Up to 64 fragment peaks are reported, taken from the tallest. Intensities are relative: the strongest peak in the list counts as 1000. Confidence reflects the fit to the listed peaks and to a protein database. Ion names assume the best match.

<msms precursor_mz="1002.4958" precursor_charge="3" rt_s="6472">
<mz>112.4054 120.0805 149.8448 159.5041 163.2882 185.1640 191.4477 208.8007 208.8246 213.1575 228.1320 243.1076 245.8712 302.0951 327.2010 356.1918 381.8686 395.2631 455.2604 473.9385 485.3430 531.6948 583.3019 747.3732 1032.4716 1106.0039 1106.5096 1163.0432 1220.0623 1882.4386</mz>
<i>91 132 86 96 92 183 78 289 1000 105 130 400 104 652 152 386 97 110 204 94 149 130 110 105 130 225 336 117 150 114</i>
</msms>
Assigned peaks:
int(LNQ) 356.1918
y20^2+i 1106.5096
y20^2 1106.0039
b4 455.2604
a2 185.1640
b3 327.2010
y4 485.3430
imm. F 120.0805
y19^2 1032.4716
b2 213.1575
Proposed peptides:
1. VLNQLNLFSEDDVDSAAEALNDM[+15.9949]PIKK	tentative
Neutral mass: 3004.466 Da

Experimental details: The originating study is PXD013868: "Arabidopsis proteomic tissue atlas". Organism: Arabidopsis thaliana. Conditions of this sample: strain: Columbia-0; genotype: wild type. Cleavage enzyme: trypsin. For these measurements the instrument was Q Exactive HF and fragmentation was done by HCD.